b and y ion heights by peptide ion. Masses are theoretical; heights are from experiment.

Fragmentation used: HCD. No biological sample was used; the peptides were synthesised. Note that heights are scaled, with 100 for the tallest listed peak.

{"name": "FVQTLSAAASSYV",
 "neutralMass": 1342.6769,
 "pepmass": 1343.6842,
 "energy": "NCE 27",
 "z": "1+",
 "mz_array": [247.144,375.203,476.250,589.334,676.366,747.404,818.441,889.478,976.510],
 "intensity_array": [11,40,72,63,37,53,99,100,13],
 "label": ["b2","b3","b4","b5","b6","b7","b8","b9","b10"]}

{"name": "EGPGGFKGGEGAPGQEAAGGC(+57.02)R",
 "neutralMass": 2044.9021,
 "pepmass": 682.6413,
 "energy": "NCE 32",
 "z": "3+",
 "mz_array": [175.119,187.071,260.618,335.150,392.171,394.190,424.688,449.193,501.725,520.230,522.741,537.243,545.235,571.267,591.267,663.807,673.330,720.309,728.329,730.352,751.344,787.373,848.368,905.389,916.416,930.426,973.437,1002.442,1044.474],
 "intensity_array": [4,3,1,2,4,3,3,35,100,36,2,4,2,1,47,2,4,38,3,4,2,4,12,25,4,2,4,32,33],
 "label": ["y1","b2","y5++","y2","y3","b9++","y8++","y4","y10++","y5","b12++","y11++","b6","b13++","y6","b15++","b7","y7","b16++","b8","y16++","b9","y8","y9","b10","y20++","b11","y10","b12"]}

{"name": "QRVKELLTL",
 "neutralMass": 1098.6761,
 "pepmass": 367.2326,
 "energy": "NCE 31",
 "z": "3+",
 "mz_array": [132.102,233.150,285.167,321.190,377.732,384.235,512.330,641.373,754.457],
 "intensity_array": [100,22,16,13,27,16,26,49,30],
 "label": ["y1","y2","b2","b5++","b6++","b3","b4","b5","b6"]}

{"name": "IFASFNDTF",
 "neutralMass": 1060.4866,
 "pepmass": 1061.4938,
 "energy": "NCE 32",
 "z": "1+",
 "mz_array": [166.086,261.160,267.134,332.197,419.229,496.204,566.297,643.272,680.340,795.367,896.415],
 "intensity_array": [6,100,18,38,16,5,3,5,4,4,2],
 "label": ["y1","b2","y2","b3","b4","y4","b5","y5","b6","b7","b8"]}

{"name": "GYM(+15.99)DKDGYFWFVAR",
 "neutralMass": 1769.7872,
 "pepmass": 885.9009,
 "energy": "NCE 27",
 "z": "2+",
 "mz_array": [175.119,221.092,246.156,345.224,368.127,483.154,492.293,611.249,640.258,644.827,678.372,702.341,726.276,775.858,783.298,825.441,857.390,946.361,988.504,1045.525,1093.430,1160.552,1279.509,1288.647,1403.674,1426.577,1525.646,1550.710,1596.683],
 "intensity_array": [18,14,25,19,17,21,32,8,1,34,32,12,37,68,6,46,12,14,15,78,8,100,8,24,28,4,4,1,2],
 "label": ["y1","b2","y2","y3","b3","b4","y4","b5","b10++","y10++","y5","y11++","b6","y12++","b7","y6","y13++","b8","y7","y8","b9","y9","b10","y10","y11","b11","b12","y12","b13"]}

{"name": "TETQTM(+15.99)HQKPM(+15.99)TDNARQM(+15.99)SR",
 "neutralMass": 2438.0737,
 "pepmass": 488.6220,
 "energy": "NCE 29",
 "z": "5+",
 "mz_array": [175.119,231.098,439.717,446.868,460.204,489.566,497.230,537.245,547.754,561.251,577.939,621.272,626.950,634.953,660.633,669.798,703.319,733.846,797.875],
 "intensity_array": [4,56,38,31,14,14,13,100,11,8,50,6,18,4,72,51,7,10,12],
 "label": ["y1","b2","y7++","y11+++","b4","y12+++","y8++","y4","y9++","b5","y14+++","y10++","y15+++","b16+++","y16+++","y11++","y17+++","y12++","y13++"]}